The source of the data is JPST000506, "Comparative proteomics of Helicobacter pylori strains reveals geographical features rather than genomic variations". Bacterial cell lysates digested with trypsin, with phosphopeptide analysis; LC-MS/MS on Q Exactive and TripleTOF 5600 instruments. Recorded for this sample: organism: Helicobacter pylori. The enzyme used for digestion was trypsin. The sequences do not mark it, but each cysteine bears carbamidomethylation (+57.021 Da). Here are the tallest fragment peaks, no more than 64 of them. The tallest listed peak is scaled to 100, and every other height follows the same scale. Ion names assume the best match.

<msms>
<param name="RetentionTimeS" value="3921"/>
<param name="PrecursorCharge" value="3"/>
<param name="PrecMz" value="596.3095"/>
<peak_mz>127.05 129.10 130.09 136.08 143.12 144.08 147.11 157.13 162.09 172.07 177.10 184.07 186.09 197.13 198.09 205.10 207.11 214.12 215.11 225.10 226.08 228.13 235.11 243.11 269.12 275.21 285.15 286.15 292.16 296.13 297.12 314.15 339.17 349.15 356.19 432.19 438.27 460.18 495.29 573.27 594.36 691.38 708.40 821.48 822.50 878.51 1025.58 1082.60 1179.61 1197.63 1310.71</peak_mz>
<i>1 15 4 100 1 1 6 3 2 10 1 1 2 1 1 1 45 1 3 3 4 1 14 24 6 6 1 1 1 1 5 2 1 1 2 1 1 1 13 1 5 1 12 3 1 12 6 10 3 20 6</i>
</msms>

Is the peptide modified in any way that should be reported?
Yep: deamidation on N7.

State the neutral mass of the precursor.
1785.907 Da, obtained as 3 × (m/z − 1.00728).

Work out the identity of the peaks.
136.08 is imm(Y); 207.11 is a2; 243.11 is internal ANG; 1197.63 is y11; 129.10 is y1-H2O; 235.11 is b2; 495.29 is y4; 708.40 is y6; 878.51 is y8; 172.07 is internal NG; 1082.60 is y10; 1025.58 is y9; 275.21 is y2; 147.11 is y1; 1310.71 is y12; 594.36 is y5; 130.09 is y1-NH3; 821.48 is y7; 314.15 is internal ANGA; 356.19 is internal NGAL; 186.09 is internal AN; 691.38 is y13²⁺; 214.12 is internal NV; 573.27 is b6-NH3; 349.15 is b3; 228.13 is internal LN; 460.18 is b5-NH3; 438.27 is y3; 177.10 is internal GF-CO; 285.15 is internal GLN; 144.08 is internal NG-CO; 205.10 is internal GF; 292.16 is internal YK

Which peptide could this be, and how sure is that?
YANGALN(deam)GFGLNVGYKK, confident